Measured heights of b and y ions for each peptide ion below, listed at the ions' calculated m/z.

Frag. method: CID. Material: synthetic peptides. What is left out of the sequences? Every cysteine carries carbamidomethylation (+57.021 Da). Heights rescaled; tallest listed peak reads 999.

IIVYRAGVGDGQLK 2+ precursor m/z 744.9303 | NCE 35
227.175 : 47 b2
260.197 : 72 y2
326.244 : 58 b3
358.701 : 6 y7 2+
387.211 : 44 y8 2+
387.237 : 44 b7 2+
388.255 : 24 y3
422.730 : 7 y9 2+
436.771 : 10 b8 2+
445.277 : 513 y4
465.282 : 9 b9 2+
489.307 : 59 b4
551.306 : 16 b11 2+
560.304 : 34 y5
582.312 : 218 y11 2+
615.336 : 62 b12 2+
617.325 : 286 y6
631.846 : 272 y12 2+
645.408 : 178 b5
671.878 : 72 b13 2+
688.388 : 175 y13 2+
716.394 : 211 y7
716.445 : 211 b6
773.415 : 176 y8
773.467 : 176 b7
844.452 : 174 y9
872.535 : 209 b8
929.557 : 93 b9
1000.553 : 66 y10
1044.584 : 999 b10
1101.605 : 88 b11
1163.617 : 95 y11
1229.664 : 317 b12
1262.685 : 115 y12
1342.748 : 283 b13

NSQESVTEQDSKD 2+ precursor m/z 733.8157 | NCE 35
262.140 : 52 y2
330.141 : 86 b3
349.172 : 153 y3
361.154 : 4 y6 2+
459.183 : 292 b4
461.212 : 3 y8 2+
464.199 : 290 y4
504.728 : 7 y9 2+
546.215 : 76 b5
569.249 : 1 y10 2+
592.257 : 335 y5
633.278 : 272 y11 2+
645.284 : 298 b6
667.297 : 62 b12 2+
676.794 : 192 y12 2+
721.300 : 258 y6
746.332 : 78 b7
822.348 : 999 y7
875.374 : 189 b8
921.416 : 198 y8
1003.433 : 179 b9
1008.448 : 556 y9
1118.460 : 177 b10
1137.491 : 321 y10
1205.492 : 195 b11
1265.549 : 74 y11
1352.581 : 2 y12

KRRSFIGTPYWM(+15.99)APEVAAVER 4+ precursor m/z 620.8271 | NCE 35
175.119 : 3 y1
202.119 : 1 y3 2+
221.156 : 1 b3 2+
225.806 : 2 b5 3+
237.637 : 2 y4 2+
263.501 : 2 b6 3+
273.156 : 6 y5 2+
282.508 : 3 b7 3+
285.203 : 2 b2
304.162 : 29 y2
316.191 : 1 b8 3+
322.690 : 8 y6 2+
338.206 : 3 b5 2+
348.542 : 3 b9 3+
387.211 : 6 y7 2+
394.748 : 9 b6 2+
403.230 : 72 y3
423.259 : 7 b7 2+
435.738 : 602 y8 2+
441.304 : 5 b3
464.923 : 63 b11 3+
471.256 : 100 y9 2+
474.267 : 168 y4
528.336 : 73 b4
544.774 : 38 y10 2+
545.304 : 206 y5
569.964 : 91 b14 3+
603.841 : 144 b10 2+
612.979 : 99 b15 3+
637.814 : 55 y11 2+
644.373 : 121 y6
646.001 : 339 b16 3+
675.405 : 13 b5
693.359 : 248 b18 3+
696.880 : 180 b11 2+
719.345 : 21 y12 2+
726.382 : 139 b19 3+
767.872 : 15 y13 2+
769.397 : 14 b20 3+
770.398 : 218 b12 2+
773.415 : 75 y7
784.735 : 52 y20 3+
788.489 : 17 b6
805.917 : 999 b13 2+
818.395 : 9 y14 2+
845.510 : 15 b7
846.906 : 11 y15 2+
854.443 : 6 b14 2+
870.468 : 532 y8
903.448 : 2 y16 2+
918.964 : 69 b15 2+
941.505 : 131 y9
946.558 : 5 b8
968.499 : 27 b16 2+
1004.017 : 10 b17 2+
1020.498 : 1 y18 2+
1039.536 : 13 b18 2+
1043.611 : 2 b9
1088.541 : 10 y10
1098.549 : 2 y19 2+
1153.591 : 1 b20 2+
1206.674 : 1 b10
1274.620 : 1 y11

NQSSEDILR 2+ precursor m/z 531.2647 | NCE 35
175.119 : 43 y1
243.109 : 305 b2
288.203 : 93 y2
323.182 : 1 y5 2+
330.141 : 51 b3
401.287 : 48 y3
417.173 : 17 b4
474.243 : 47 y8 2+
516.314 : 60 y4
546.215 : 7 b5
645.357 : 85 y5
661.242 : 21 b6
732.389 : 218 y6
774.326 : 15 b7
819.421 : 999 y7
887.411 : 25 b8
947.479 : 1 y8

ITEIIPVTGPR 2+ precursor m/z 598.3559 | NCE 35
175.119 : 3 y1
215.139 : 38 b2
265.158 : 1 y5 2+
272.172 : 7 y2
313.685 : 33 y6 2+
329.193 : 47 y3
344.182 : 84 b3
370.227 : 5 y7 2+
426.769 : 2 y8 2+
430.241 : 47 y4
457.266 : 281 b4
491.290 : 63 y9 2+
529.309 : 11 y5
541.814 : 29 y10 2+
570.350 : 515 b5
626.362 : 999 y6
667.403 : 7 b6
739.446 : 328 y7
766.471 : 20 b7
852.530 : 124 y8
867.519 : 37 b8
924.540 : 7 b9
981.573 : 153 y9
1021.593 : 2 b10
1082.620 : 8 y10

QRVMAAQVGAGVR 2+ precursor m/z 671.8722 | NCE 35
274.187 : 116 y2
285.167 : 359 b2
329.179 : 134 b6 2+
331.209 : 155 y3
379.219 : 149 y8 2+
384.235 : 155 b3
393.208 : 107 b7 2+
402.246 : 228 y4
459.267 : 425 y5
471.253 : 742 b9 2+
480.258 : 230 y10 2+
515.276 : 479 b4
535.282 : 232 b11 2+
558.336 : 945 y6
586.313 : 698 b5
657.350 : 703 b6
686.394 : 393 y7
757.432 : 595 y8
785.409 : 381 b7
828.469 : 589 y9
884.477 : 280 b8
941.499 : 131 b9
959.509 : 759 y10
1012.536 : 202 b10
1058.578 : 999 y11
1069.557 : 276 b11
1168.625 : 471 b12
1214.679 : 117 y12

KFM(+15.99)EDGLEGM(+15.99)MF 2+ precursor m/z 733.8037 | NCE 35
276.171 : 26 b2
297.127 : 281 y2
362.652 : 9 b6 2+
419.194 : 25 b7 2+
423.206 : 88 b3
444.162 : 47 y3
501.184 : 221 y4
512.226 : 39 b9 2+
552.249 : 102 b4
585.744 : 657 b10 2+
630.226 : 233 y5
651.264 : 999 b11 2+
667.276 : 352 b5
743.310 : 26 y6
800.332 : 128 y7
837.381 : 446 b7
915.359 : 104 y8
966.424 : 675 b8
1023.445 : 104 b9
1044.401 : 99 y9
1170.481 : 627 b10
1191.437 : 57 y10
1301.521 : 61 b11
1338.505 : 12 y11

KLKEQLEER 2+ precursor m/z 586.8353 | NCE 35
175.119 : 159 y1
242.186 : 163 b2
273.648 : 20 y4 2+
304.162 : 837 y2
314.195 : 12 b5 2+
337.677 : 22 y5 2+
370.281 : 87 b3
433.204 : 131 y3
435.258 : 12 b7 2+
466.246 : 654 y7 2+
499.324 : 127 b4
499.779 : 127 b8 2+
522.788 : 789 y8 2+
546.288 : 134 y4
627.382 : 13 b5
674.347 : 495 y5
740.466 : 74 b6
803.389 : 999 y6
869.509 : 793 b7
931.484 : 707 y7
998.552 : 268 b8
1044.568 : 488 y8

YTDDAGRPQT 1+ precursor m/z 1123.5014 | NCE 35
345.177 : 28 y3
380.145 : 4 b3
495.172 : 15 b4
501.278 : 17 y4
558.299 : 19 y5
566.209 : 15 b5
623.231 : 6 b6
629.337 : 999 y6
744.363 : 510 y7
779.332 : 346 b7
859.390 : 52 y8
876.385 : 8 b8
960.438 : 9 y9
1004.443 : 169 b9

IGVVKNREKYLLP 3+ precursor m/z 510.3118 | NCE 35
171.113 : 4 b2
229.155 : 6 y2
249.176 : 1 b5 2+
270.181 : 7 b3
317.202 : 1 y5 2+
342.239 : 2 y3
369.250 : 4 b4
384.248 : 2 b7 2+
448.769 : 2 b8 2+
459.774 : 2 y7 2+
497.345 : 2 b5
505.302 : 1 y4
516.795 : 1 y8 2+
580.843 : 13 y9 2+
594.348 : 6 b10 2+
611.388 : 1 b6
630.377 : 24 y10 2+
633.397 : 1 y5
650.890 : 128 b11 2+
679.911 : 20 y11 2+
707.432 : 999 b12 2+
708.422 : 268 y12 2+
762.440 : 1 y6
767.489 : 1 b7
896.531 : 3 b8
918.541 : 3 y7
1024.626 : 1 b9
1032.584 : 1 y8
1187.690 : 1 b10
1300.774 : 1 b11

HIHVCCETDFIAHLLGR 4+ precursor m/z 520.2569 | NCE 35
173.116 : 4 y3 2+
175.119 : 36 y1
194.608 : 16 b3 2+
199.127 : 29 y5 3+
222.806 : 46 y6 3+
229.658 : 12 y4 2+
232.140 : 81 y2
244.142 : 48 b4 2+
251.150 : 92 b2
260.501 : 41 y7 3+
298.187 : 390 y5 2+
309.524 : 5 y8 3+
324.158 : 264 b5 2+
333.706 : 220 y6 2+
345.224 : 406 y3
346.481 : 108 b8 3+
381.549 : 11 y10 3+
388.209 : 146 b3
390.248 : 188 y7 2+
404.173 : 140 b6 2+
424.563 : 26 y11 3+
458.309 : 667 y4
463.782 : 467 y8 2+
468.694 : 373 b7 2+
471.541 : 16 b11 3+
477.906 : 101 y12 3+
487.278 : 205 b4
495.220 : 42 b12 3+
521.296 : 2 y9 2+
540.906 : 471 b13 3+
571.819 : 539 y10 2+
576.732 : 999 b9 2+
595.367 : 458 y5
609.959 : 84 y15 3+
616.296 : 22 b15 3+
635.303 : 19 b16 3+
636.341 : 622 y11 2+
647.308 : 245 b5
647.654 : 245 y16 3+
650.266 : 712 b10 2+
666.405 : 540 y6
706.808 : 333 b11 2+
716.356 : 842 y12 2+
742.326 : 284 b12 2+
779.489 : 80 y7
796.371 : 275 y13 2+
807.339 : 32 b6
810.856 : 25 b13 2+
845.906 : 48 y14 2+
867.398 : 16 b14 2+
914.435 : 3 y15 2+
923.940 : 1 b15 2+
926.557 : 42 y8
936.381 : 20 b7
1037.429 : 1 b8
1041.584 : 17 y9
1142.632 : 15 y10
1152.456 : 29 b9
1271.674 : 4 y11
1299.525 : 19 b10
1412.609 : 1 b11
1431.705 : 1 y12
1483.646 : 1 b12

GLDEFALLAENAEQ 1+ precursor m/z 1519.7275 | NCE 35
461.199 : 8 y4
562.251 : 5 b5
590.242 : 10 y5
633.288 : 29 b6
661.279 : 58 y6
746.372 : 133 b7
774.363 : 138 y7
859.456 : 295 b8
887.447 : 87 y8
930.493 : 299 b9
958.484 : 50 y9
1059.536 : 336 b10
1105.552 : 28 y10
1173.579 : 185 b11
1234.595 : 18 y11
1244.616 : 999 b12
1349.622 : 15 y12
1373.658 : 729 b13
1462.706 : 1 y13

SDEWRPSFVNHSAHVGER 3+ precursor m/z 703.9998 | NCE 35
203.066 : 2 b2
299.159 : 20 y5 2+
304.162 : 21 y2
332.109 : 38 b3
361.183 : 83 y3
378.193 : 41 y7 2+
386.175 : 50 b6 2+
446.723 : 163 y8 2+
460.251 : 133 y4
503.225 : 97 b8 2+
503.744 : 97 y9 2+
518.188 : 49 b4
552.759 : 70 b9 2+
553.279 : 116 y10 2+
597.310 : 319 y5
609.781 : 59 b10 2+
668.347 : 999 y6
670.329 : 155 y12 2+
674.289 : 493 b5
678.310 : 226 b11 2+
718.855 : 129 y13 2+
721.826 : 211 b12 2+
755.379 : 453 y7
757.345 : 135 b13 2+
771.342 : 108 b6
825.874 : 118 b14 2+
858.374 : 70 b7
875.408 : 265 b15 2+
889.945 : 125 y15 2+
892.438 : 120 y8
954.467 : 235 y16 2+
968.440 : 220 b17 2+
1005.442 : 74 b8
1006.481 : 215 y9
1104.511 : 116 b9
1105.550 : 88 y10
1218.554 : 136 b10
1252.618 : 11 y11
1339.650 : 7 y12
1355.613 : 14 b11
1436.703 : 4 y13
1513.682 : 11 b13
1650.741 : 6 b14